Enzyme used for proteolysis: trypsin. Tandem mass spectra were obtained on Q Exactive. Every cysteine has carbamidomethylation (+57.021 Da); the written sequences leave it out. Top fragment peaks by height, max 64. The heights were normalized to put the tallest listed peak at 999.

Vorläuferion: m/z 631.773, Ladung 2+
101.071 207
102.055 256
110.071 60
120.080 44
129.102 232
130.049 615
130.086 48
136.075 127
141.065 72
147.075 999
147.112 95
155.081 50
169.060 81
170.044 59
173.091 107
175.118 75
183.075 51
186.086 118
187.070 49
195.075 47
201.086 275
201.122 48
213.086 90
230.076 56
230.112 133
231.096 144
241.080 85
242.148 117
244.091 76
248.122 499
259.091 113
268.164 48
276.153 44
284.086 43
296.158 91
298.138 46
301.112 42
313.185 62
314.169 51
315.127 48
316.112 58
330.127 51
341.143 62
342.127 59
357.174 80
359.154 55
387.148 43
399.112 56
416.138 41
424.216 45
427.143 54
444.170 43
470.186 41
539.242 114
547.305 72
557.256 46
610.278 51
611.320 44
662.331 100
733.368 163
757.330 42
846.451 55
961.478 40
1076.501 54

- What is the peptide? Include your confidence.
  #1 EALQDAEEETQ, 99%

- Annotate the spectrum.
  101.071 imm(Q), 102.055 a1+, 130.049 y1-NH3+, 147.075 y1+, 173.091 a2+, 183.075 b2-H2O+, 187.070 DA internal, 201.086 b2+, 230.112 y2-H2O+, 231.096 y2-NH3+, 241.080 EE-H2O internal, 242.148 LQ internal, 244.091 QD internal, 248.122 y2+, 259.091 EE internal, 296.158 b3-H2O+, 313.185 ALQ internal, 314.169 b3+, 315.127 QDA internal, 316.112 DAE internal, 330.127 AEE internal, 357.174 LQD internal, 359.154 y3-H2O+, 424.216 b4-H2O+, 444.170 QDAE internal, 539.242 b5-H2O+, 557.256 b5+, 610.278 b6-H2O+, 757.330 b7+

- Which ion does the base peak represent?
  The identity of the m/z 147.075 peak is y1+: the last residue (Q), charge 1+.

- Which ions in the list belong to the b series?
  b2, b3, b5 and b7.

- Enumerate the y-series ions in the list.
  y1 and y2.